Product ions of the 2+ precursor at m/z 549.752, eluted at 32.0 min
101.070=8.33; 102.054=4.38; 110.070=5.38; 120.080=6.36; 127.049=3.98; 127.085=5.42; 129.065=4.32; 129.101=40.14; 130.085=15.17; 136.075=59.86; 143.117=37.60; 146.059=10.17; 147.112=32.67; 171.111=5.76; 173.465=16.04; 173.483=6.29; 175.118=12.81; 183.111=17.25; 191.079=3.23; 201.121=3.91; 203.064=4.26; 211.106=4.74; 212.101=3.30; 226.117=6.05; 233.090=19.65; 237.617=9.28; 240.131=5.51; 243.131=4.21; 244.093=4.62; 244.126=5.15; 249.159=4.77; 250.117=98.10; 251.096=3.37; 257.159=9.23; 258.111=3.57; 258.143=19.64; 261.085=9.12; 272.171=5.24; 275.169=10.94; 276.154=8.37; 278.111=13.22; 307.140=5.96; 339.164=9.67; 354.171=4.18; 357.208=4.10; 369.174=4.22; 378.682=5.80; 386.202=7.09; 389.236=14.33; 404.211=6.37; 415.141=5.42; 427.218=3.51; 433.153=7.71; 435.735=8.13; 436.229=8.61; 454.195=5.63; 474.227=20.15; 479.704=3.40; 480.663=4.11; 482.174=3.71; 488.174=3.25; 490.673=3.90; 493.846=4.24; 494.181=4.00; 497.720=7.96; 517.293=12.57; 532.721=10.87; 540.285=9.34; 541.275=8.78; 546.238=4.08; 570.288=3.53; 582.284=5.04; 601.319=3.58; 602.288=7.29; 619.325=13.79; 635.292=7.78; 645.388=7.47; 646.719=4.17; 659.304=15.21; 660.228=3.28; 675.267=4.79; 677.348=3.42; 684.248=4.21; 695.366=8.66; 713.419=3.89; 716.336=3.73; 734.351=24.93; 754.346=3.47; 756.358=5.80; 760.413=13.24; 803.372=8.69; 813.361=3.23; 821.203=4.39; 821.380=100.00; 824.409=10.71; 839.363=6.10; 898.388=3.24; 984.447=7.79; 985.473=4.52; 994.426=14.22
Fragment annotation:
m/z 102.054: imm(E)
m/z 129.101: y1-18
m/z 130.085: y1-17
m/z 136.075: imm(Y)
m/z 147.112: y1
m/z 203.064: SD internal
m/z 243.131: EL internal
m/z 250.117: a2
m/z 258.143: y2-18
m/z 261.085: b2-17
m/z 276.154: y2
m/z 278.111: b2
m/z 389.236: y3
m/z 433.153: SDTE internal
m/z 601.319: y5-18
m/z 619.325: y5
m/z 716.336: y6-18
m/z 734.351: y6
m/z 803.372: y7-18
m/z 821.380: y7
m/z 984.447: y8
Proposed peptide: NYSDTELEK [very strong, 99%]
Mods: none; Molecular formula: C46H71N11O20; Theoretical neutral mass: 1097.4877 Da; Explained intensity: 46%; Bonds covered: 7 of 8; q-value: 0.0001; Protein match: Glutamate dehydrogenase (ROHU_019788, A0A498N0H7); Position in protein: 175-183; Taxon: Labeo rohita; Measured neutral mass: 1097.489 Da

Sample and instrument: Sample species: Labeo rohita. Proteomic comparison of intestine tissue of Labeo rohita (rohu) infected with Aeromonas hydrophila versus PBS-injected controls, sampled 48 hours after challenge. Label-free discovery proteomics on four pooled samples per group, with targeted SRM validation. Sample conditions: material: intestine tissue; treatment: vehicle (PBS injection); time: 48 hours post infection. Proteolysis was carried out with trypsin. Note that the data were acquired on Orbitrap Fusion with HCD fragmentation.